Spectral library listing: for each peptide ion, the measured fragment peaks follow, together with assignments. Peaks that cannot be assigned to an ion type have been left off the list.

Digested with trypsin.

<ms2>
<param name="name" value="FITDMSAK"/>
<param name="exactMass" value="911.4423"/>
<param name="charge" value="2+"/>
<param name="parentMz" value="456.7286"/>
<mass>104.053 120.081 129.102 130.086 147.113 189.087 200.139 201.123 215.139 217.082 218.150 219.079 233.165 261.159 287.171 305.181 316.095 334.106 348.122 418.210 435.155 436.222 447.725 551.249 608.269 634.284 652.296 747.370 765.380</mass>
<i>5 100 11 4 10 2 2 2 2 8 13 3 85 8 2 18 2 2 5 3 5 28 2 11 3 5 86 4 13</i>
<label>"imm M" "imm F" "y1-H2O" "y1-NH3" "y1" "int. TD-CO" "y2-H2O" "y2-NH3" "int. IT" "int. TD" "y2" "int. MS" "a2" "b2" "y3-H2O" "y3" "int. DMS-H2O" "int. DMS" "int. TDM" "y4-H2O" "int. TDMS" "y4" "precursor-H2O 2+" "y5" "b5" "y6-H2O" "y6" "y7-H2O" "y7"</label>
</ms2>
Probability correct: 99%

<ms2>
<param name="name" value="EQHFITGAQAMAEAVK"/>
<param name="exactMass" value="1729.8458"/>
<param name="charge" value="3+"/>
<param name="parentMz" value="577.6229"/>
<mass>101.071 104.053 120.081 129.066 129.102 147.112 200.103 201.087 246.181 272.123 285.135 317.217 332.126 377.156 395.166 403.164 415.215 446.260 517.295 524.225 542.235 648.338 655.317 719.374 738.354 795.376 813.387 830.406 847.433 884.423</mass>
<i>18 17 9 18 16 31 14 32 11 19 13 17 12 35 40 28 30 12 59 32 13 75 12 100 13 32 18 49 10 27</i>
<label>"imm Q" "imm M" "imm F" "int. GA" "y1-H2O" "y1" "int. AQ" "int. AE" "y2" "int. AEA" "int. HF" "y3" "int. MAE" "b3-H2O" "b3" "int. AMAE" "y8-H2O 2+" "y4" "y5" "b4-H2O" "b4" "y6" "b5" "y7" "b6-H2O" "b7-H2O" "b7" "y8-NH3" "y8" "b8"</label>
</ms2>
Probability correct: 99%